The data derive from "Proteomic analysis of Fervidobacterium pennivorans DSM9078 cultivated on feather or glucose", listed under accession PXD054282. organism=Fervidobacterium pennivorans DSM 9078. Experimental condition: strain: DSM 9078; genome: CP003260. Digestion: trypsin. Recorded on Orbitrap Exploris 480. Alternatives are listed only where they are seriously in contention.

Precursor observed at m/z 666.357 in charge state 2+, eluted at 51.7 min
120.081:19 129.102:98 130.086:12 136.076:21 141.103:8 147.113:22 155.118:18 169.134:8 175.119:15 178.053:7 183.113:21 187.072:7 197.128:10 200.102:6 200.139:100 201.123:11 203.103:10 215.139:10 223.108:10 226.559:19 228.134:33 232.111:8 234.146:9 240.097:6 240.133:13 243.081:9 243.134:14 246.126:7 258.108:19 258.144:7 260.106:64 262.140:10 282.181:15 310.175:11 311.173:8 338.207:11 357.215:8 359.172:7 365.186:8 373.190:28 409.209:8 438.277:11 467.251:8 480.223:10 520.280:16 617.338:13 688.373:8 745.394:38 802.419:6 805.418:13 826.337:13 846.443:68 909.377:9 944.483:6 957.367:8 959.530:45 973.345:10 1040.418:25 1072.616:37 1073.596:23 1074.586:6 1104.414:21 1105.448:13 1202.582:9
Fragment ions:
617.338	y7
688.373	y8 +A
745.394	y9 +G
846.443	y10 +T
959.530	y11 +I
1072.616	y12 +I
260.106	b2 +VC[Carbamidomethyl]
373.190	b3 +I
232.111	a2
228.134	internal GIG
240.133	internal SGI-H2O
258.144	internal SGI
First choice: VC[Carbamidomethyl]IITGAGSGIGRA (probable, 90%)
PTMs: carbamidomethylation on C2; Elemental formula: C55H98N18O18S; Monoisotopic mass: 1330.7027 Da; Explained intensity: 31%; Backbone bonds with an ion: 6 of 13; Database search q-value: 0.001; Species: Fervidobacterium pennivorans; Precursor neutral mass: 1330.699 Da; Specificity: one end was not made by the enzyme; Residues the ladder does not order: V1-C2, G8-A14